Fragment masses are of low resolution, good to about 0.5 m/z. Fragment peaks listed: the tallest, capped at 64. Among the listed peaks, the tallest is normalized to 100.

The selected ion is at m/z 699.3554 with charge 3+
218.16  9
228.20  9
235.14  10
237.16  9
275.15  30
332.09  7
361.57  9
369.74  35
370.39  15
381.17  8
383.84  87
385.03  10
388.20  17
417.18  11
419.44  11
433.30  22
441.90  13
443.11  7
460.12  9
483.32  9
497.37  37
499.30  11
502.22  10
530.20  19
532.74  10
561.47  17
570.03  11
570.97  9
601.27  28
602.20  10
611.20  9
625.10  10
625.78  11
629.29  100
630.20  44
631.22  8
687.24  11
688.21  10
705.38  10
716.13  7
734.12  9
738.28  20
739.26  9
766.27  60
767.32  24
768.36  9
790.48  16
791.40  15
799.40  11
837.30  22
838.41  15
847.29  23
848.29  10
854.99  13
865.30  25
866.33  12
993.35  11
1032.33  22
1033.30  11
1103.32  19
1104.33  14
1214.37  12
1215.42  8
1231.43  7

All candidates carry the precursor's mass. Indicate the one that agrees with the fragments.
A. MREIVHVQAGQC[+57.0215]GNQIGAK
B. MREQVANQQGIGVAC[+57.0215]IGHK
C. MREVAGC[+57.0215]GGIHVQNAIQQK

Answer: A, MREIVHVQAGQC[+57.0215]GNQIGAK. Matched b and y ions per candidate: 24 for A, 2 for B and 5 for C.

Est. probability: 99%
Fragment annotation:
218.16  y2
275.15  y3
383.84  b6(2+)
388.20  y4
417.18  b3 or b11(3+)
433.30  b7(2+)
497.37  b8(2+)
530.20  b4
532.74  b9(2+)
561.47  b10(2+)
601.27  a5
611.20  b5-H2O
625.10  b11(2+)
629.29  b5
630.20  y6
631.22  y6 iso1
687.24  y7
705.38  b12(2+)
734.12  y14(2+) or b13(2+)
738.28  a6
766.27  b6
767.32  b6 iso1
847.29  y8
854.99  b15(2+)
865.30  b7
866.33  b7 iso1
993.35  b8
1032.33  y10
1033.30  y10 iso1
1103.32  y11
1104.33  y11 iso1
1231.43  y12